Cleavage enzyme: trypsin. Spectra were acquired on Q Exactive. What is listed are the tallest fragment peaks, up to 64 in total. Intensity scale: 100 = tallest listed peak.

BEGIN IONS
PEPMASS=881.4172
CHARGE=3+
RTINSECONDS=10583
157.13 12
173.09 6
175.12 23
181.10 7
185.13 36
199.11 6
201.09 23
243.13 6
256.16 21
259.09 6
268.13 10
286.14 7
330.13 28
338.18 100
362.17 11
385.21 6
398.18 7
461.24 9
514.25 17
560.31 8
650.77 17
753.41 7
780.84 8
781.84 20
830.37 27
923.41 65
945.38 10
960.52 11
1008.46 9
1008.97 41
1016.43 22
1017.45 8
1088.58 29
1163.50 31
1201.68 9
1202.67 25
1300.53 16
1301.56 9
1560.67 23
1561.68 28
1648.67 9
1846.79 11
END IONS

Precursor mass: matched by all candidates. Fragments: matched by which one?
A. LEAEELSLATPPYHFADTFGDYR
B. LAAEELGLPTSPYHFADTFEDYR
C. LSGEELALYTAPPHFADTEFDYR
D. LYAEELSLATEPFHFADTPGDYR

The answer is B.

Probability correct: 99%
What each peak is: 157.13 -> a2; 173.09 -> internal AE-CO; 175.12 -> y1; 181.10 -> internal PT-H2O; 185.13 -> b2; 199.11 -> internal PT; 201.09 -> internal AE; 243.13 -> internal EL; 256.16 -> b3; 259.09 -> internal EE; 268.13 -> internal PTS-H2O; 286.14 -> internal PTS; 330.13 -> internal AEE; 338.18 -> y2; 385.21 -> b4; 398.18 -> internal PYH; 514.25 -> b5; 650.77 -> y10 2+; 780.84 -> y12 2+; 830.37 -> y6; 923.41 -> y15 2+; 945.38 -> y7; 1008.46 -> y17 2+; 1016.43 -> y8; 1163.50 -> y9; 1560.67 -> y12; 1561.68 -> y12 isotope